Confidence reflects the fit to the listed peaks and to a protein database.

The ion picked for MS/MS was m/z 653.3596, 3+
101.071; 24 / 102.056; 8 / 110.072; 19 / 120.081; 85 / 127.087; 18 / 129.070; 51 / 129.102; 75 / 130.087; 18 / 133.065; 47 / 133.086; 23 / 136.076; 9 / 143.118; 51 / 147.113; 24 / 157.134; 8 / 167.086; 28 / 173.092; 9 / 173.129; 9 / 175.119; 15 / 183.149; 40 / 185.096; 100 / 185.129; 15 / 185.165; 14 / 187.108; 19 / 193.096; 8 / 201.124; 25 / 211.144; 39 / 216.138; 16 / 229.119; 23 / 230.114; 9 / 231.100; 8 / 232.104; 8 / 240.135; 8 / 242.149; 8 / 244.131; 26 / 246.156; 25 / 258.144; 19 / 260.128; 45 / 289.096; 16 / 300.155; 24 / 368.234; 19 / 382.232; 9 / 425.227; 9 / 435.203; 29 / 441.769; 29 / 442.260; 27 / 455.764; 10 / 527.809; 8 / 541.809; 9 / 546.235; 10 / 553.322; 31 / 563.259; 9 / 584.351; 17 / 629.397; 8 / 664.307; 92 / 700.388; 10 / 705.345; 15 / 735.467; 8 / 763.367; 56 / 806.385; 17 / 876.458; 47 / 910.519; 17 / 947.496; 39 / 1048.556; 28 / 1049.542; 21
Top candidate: (cam)-RPNKPLFTALVTQC(cam)QK 0.55; another sequence or form 0.45
Measured neutral mass: 1957.057 Da
Peak identities: y1 +K = 147.113, y3 +C(cam)Q = 435.203, y4 +Q = 563.259, y5 +T = 664.307, y6 +V = 763.367, y7 +L = 876.458, y8 +A = 947.496, y9 +T = 1048.556, b3 +(cam)-RPN = 425.227, b4 +K = 553.322, b6++ +PL = 382.232, b7 +F = 910.519, b7++ = 455.764, b9++ +TA = 541.809, y1-H2O = 129.102, y1-NH3 = 130.087, y2-NH3 = 258.144, y4-NH3 = 546.235, immonium Q = 101.071, immonium F = 120.081

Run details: Source organism: Homo sapiens. Tape-stripped stratum corneum; RapiGest extraction with sonication and heating, TCEP reduction, iodoacetamide alkylation, trypsin digestion, Oasis HLB desalting; label-free LC-MS/MS on Q Exactive. Recorded for this sample: material: skin stratum corneum (tape strip); clinical group: actinic keratosis lesion. Enzymatic digestion was performed using trypsin. For these measurements the instrument was Q Exactive and fragmentation was done by HCD.